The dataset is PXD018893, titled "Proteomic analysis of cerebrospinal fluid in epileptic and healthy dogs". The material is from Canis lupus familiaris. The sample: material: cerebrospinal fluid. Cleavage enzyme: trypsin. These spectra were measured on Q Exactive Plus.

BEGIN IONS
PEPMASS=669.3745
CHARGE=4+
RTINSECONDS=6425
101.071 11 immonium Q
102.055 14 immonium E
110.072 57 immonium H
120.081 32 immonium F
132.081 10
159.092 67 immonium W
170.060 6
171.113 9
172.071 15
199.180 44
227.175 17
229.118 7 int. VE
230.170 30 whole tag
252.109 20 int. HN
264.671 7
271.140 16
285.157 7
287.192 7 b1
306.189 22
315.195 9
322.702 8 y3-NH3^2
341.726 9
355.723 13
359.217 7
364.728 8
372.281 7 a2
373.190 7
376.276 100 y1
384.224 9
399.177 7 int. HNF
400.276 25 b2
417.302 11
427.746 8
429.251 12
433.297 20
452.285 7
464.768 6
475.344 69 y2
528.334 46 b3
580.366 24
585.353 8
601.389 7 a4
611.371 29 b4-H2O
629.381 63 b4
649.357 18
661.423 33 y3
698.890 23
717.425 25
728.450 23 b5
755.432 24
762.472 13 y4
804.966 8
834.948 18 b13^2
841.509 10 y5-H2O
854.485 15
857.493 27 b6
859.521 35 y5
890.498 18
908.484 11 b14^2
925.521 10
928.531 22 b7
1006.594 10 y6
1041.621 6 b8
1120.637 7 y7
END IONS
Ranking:
1) (tmt)-GLQTVEALTFQHNFPTWVK(tmt), probability 0.99
Mods: a TMT 6/10/11-plex tag on the N-terminus and a TMT 6/10/11-plex tag on K19; Formula: C120[13C]8H194N28[15N]2O32; Explained intensity: 64%; Backbone bonds with an ion: 15 of 18; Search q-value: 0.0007; Source protein: Angiotensinogen (AGT, A0A8C0NFU3); Location: 405-423; Neutral mass: 2673.469 Da; Specificity: one end was not made by the enzyme; Residues the ladder does not order: T9-H12